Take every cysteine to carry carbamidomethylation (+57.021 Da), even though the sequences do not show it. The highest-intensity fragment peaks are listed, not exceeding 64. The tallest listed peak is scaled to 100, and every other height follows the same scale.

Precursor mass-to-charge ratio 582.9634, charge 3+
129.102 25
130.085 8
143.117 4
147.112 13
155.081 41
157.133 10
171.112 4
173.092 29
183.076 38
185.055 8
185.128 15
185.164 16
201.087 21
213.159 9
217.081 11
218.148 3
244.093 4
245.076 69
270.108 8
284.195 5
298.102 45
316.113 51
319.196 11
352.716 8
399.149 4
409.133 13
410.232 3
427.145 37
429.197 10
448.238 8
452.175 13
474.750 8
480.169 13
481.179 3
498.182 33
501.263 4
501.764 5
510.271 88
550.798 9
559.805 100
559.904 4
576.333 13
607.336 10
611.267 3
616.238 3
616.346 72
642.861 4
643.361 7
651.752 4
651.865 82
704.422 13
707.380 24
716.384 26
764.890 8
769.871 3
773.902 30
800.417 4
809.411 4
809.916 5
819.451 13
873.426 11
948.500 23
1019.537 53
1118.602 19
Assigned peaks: y10++ = 559.805, y9++ = 510.271, y12++ = 651.865, y11++ = 616.346, int. DE = 245.076, y9 = 1019.537, b3 = 316.113, b3-H2O = 298.102, b2-H2O = 183.076, b4-H2O = 427.145, b5-H2O = 498.182, y14++ = 773.902, a2 = 173.092, y13++ = 716.384, y1-H2O = 129.102, y13-H2O++ = 707.380, y8 = 948.500, b2 = 201.087, y10 = 1118.602, int. LV-CO = 185.164, int. AL = 185.128, y1 = 147.112, y5 = 576.333, y6 = 704.422, y7 = 819.451, int. DE-CO = 217.081, y3 = 319.196, y11-H2O++ = 607.336, int. DEAL = 429.197, int. AL-CO = 157.133, int. LV = 213.159, y10-H2O++ = 550.798, y1-NH3 = 130.085, y8++ = 474.750, y4 = 448.238, y14-H2O++ = 764.890, y6++ = 352.716, y12-NH3++ = 643.361, y9-NH3++ = 501.764, y15++ 13C = 809.916, int. ALV = 284.195, y9-H2O++ = 501.263, y15++ = 809.411, y12-H2O++ = 642.861, int. VA = 171.112, y15-H2O++ = 800.417, int. VA-CO = 143.117, b6-H2O = 611.267, y7++ = 410.232, y2 = 218.148
Peptide call: EADEALVAEDKKETAK 99%
Share of listed intensity explained: 89%
Bonds covered: 15 of 15
Source protein: Transcription factor BTF3 (100114193, A0A7M7GC88)
Species: Nasonia vitripennis
Observed mass: 1745.868 Da
Residues the ladder does not order: none

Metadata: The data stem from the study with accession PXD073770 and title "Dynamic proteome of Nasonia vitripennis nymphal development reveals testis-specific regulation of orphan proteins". The biological source of the sample is Nasonia vitripennis. The digesting enzyme was trypsin. Measurements were performed with Q Exactive HF as the instrument.